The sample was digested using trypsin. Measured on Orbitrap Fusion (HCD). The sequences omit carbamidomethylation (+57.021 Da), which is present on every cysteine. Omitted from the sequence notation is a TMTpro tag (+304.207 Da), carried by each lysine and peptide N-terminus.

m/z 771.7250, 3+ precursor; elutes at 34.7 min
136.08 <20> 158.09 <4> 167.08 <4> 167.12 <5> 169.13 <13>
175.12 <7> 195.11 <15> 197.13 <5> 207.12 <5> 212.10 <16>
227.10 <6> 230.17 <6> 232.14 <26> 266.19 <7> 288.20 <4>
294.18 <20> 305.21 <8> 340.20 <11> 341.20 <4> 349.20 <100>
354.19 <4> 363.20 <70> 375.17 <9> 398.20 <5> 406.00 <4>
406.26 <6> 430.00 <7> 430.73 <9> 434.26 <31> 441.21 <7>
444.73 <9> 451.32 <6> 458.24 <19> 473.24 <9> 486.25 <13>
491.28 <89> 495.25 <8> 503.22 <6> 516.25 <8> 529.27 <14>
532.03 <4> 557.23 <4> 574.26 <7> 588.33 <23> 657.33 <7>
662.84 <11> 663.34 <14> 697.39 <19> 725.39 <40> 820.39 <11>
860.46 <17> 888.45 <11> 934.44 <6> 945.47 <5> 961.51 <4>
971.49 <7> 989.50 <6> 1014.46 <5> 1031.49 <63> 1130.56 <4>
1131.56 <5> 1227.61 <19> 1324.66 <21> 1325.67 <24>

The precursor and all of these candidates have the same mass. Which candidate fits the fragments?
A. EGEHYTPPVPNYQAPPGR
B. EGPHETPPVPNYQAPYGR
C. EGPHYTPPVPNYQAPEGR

Candidate C.

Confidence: very strong, 99%
Marked peaks: {"immonium Y": 136.08, "y1-NH3+": 158.09, "internal PP-CO": 167.12, "internal PV-CO": 169.13, "y1+": 175.12, "internal PP": 195.11, "internal PV": 197.13, "internal PN": 212.10, "internal PE": 227.10, "y2+": 232.14, "internal PPV": 294.18, "intact tag": 305.21, "b4-H2O++": 354.19, "b4++": 363.20, "internal PNY": 375.17, "a1+": 406.26, "b1+": 434.26, "y4-NH3+": 441.21, "b5++": 444.73, "y4+": 458.24, "b6-H2O++": 486.25, "b2+": 491.28, "b6++": 495.25, "internal PNYQ": 503.22, "y9++": 516.25, "y5+": 529.27, "internal PNYQA": 574.26, "b3+": 588.33, "y6+": 657.33, "y12++": 662.84, "y12++ M+1": 663.34, "a4+": 697.39, "b4+": 725.39, "y7+": 820.39, "a5+": 860.46, "b5+": 888.45, "y8+": 934.44, "a6+": 961.51, "b6-H2O+": 971.49, "b6+": 989.50, "y9-NH3+": 1014.46, "y9+": 1031.49, "y10+": 1130.56, "y10+ M+1": 1131.56, "y11+": 1227.61, "y12+": 1324.66, "y12+ M+1": 1325.67}